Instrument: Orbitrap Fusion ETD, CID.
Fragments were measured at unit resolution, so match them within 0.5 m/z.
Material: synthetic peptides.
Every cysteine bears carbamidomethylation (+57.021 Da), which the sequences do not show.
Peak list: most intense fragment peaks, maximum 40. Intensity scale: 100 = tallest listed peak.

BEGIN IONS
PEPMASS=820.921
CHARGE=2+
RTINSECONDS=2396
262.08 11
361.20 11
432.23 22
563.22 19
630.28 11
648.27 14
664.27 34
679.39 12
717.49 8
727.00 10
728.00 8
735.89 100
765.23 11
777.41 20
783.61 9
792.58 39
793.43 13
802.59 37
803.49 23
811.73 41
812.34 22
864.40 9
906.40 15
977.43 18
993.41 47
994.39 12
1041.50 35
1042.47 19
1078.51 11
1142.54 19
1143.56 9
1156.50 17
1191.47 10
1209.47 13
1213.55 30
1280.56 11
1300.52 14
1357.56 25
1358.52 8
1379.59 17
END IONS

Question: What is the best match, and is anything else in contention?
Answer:
1) AVIGSGYSEITMAVSR 0.99

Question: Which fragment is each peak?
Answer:
  262.08 y2
  361.20 y3
  432.23 y4
  563.22 y5
  630.28 b7-H2O
  648.27 b7
  664.27 y6
  679.39 y13 2+
  727.00 y14-H2O 2+
  735.89 y14 2+
  777.41 y7
  811.73 precursor-H2O 2+
  864.40 b9
  906.40 y8
  977.43 b10
  993.41 y9
  994.39 y9 iso1
  1078.51 b11
  1156.50 y10
  1191.47 b12-H2O
  1209.47 b12
  1213.55 y11
  1280.56 b13
  1300.52 y12
  1357.56 y13
  1358.52 y13 iso1
  1379.59 b14

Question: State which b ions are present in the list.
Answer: b7, b9, b10, b11, b12, b13 and b14.